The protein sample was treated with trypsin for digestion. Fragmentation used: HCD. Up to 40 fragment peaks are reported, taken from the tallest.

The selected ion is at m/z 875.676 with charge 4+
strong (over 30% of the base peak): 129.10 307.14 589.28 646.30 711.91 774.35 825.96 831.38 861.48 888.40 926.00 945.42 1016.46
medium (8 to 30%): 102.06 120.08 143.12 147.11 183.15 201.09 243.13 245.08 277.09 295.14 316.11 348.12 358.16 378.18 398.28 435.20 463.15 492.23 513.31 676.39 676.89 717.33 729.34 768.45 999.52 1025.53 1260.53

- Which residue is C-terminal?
  The residue is lysine (K).

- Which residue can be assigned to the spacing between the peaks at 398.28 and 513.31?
  For a gap of 115.03, the match is aspartate (D), with residue mass 115.03.

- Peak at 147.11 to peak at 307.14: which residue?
  The interval measures 160.03 and matches cysteine (C) with carbamidomethylation, residue mass 160.03.

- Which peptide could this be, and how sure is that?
  1) GLKVDLAQRLQEALDAEM[+15.9949]LEDEAGGGGAGPGGAC[+57.0215]K (prob. 99%)

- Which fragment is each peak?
  * 147.11 = y1
* 307.14 = y2
* 378.18 = y3
* 435.20 = y4
* 492.23 = y5
* 589.28 = y6
* 295.14 = y6^2
* 646.30 = y7
* 717.33 = y8
* 774.35 = y9
* 831.38 = y10
* 888.40 = y11
* 945.42 = y12
* 1016.46 = y13
* 1260.53 = y15
* 398.28 = b4
* 513.31 = b5
* 676.39 = b12^2
* 711.91 = b13^2
* 768.45 = b14^2
* 825.96 = b15^2
* 861.48 = b16^2
* 926.00 = b17^2
* 999.52 = b18^2
* 129.10 = y1-H2O
* 143.12 = a2
* 201.09 = internal EA
* 243.13 = internal LE
* 245.08 = internal ED
* 277.09 = internal EM[+15.9949]
* 316.11 = internal DAE
* 348.12 = internal AEM[+15.9949]
* 358.16 = internal LED
* 463.15 = internal DAEM[+15.9949]
* 102.06 = immonium E
* 676.89 = b12^2 13C

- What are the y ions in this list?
  y1, y2, y3, y4, y5, y6, y7, y8, y9, y10, y11, y12, y13 and y15.